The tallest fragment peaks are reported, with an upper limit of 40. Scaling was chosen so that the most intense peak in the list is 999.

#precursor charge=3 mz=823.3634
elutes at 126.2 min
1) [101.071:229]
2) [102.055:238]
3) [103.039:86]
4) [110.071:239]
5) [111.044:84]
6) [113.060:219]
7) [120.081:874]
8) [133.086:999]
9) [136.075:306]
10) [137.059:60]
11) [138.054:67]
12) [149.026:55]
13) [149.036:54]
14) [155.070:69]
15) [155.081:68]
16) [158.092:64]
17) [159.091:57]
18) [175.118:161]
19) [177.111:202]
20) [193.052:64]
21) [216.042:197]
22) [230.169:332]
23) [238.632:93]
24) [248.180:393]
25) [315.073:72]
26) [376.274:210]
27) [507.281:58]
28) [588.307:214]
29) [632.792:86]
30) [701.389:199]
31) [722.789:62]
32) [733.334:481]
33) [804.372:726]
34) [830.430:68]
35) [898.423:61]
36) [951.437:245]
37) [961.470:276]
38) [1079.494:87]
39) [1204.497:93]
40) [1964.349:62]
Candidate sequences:
  [+229.1629]-EMQDAFQNAY[+79.9663]MELGGLGER: confident
PTMs: a TMT 6/10/11-plex tag on the N-terminus and phosphorylation on Y10; Elemental formula: C99[13C]4H160N26[15N]O37PS2; Precursor mass error: -2.8 ppm; Share of listed intensity explained: 59%; Protein: Sodium/potassium-transporting ATPase subunit alpha-2 (Atp1a2, Q6PIE5); Organism: Mus musculus; Measured neutral mass: 2467.068 Da; Order not fixed by the main ion series: E1-D4, N8-A9, G14-E18
Fragment annotation:
m/z 101.071: immonium Q
m/z 102.055: immonium E
m/z 120.081: immonium F
m/z 136.075: immonium Y
m/z 158.092: y1-NH3
m/z 175.118: y1
m/z 216.042: immonium Y(ph)
m/z 230.169: tag ion
m/z 315.073: int AY[+79.9663]
m/z 588.307: y6
m/z 701.389: y7
m/z 733.334: b4
m/z 804.372: b5
m/z 830.430: y8
m/z 951.437: b6
m/z 961.470: y9
m/z 1079.494: b7
m/z 1204.497: y10

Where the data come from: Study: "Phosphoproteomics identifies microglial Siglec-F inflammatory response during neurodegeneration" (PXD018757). Sampled organism(s): Mus musculus. Sample conditions: method: TMT labelled, phosphopeptide enrichment, LC-MS/MS; extract: phosphotyrosine enrichment. Digestion of the proteins employed trypsin. Method used for fragmentation: HCD.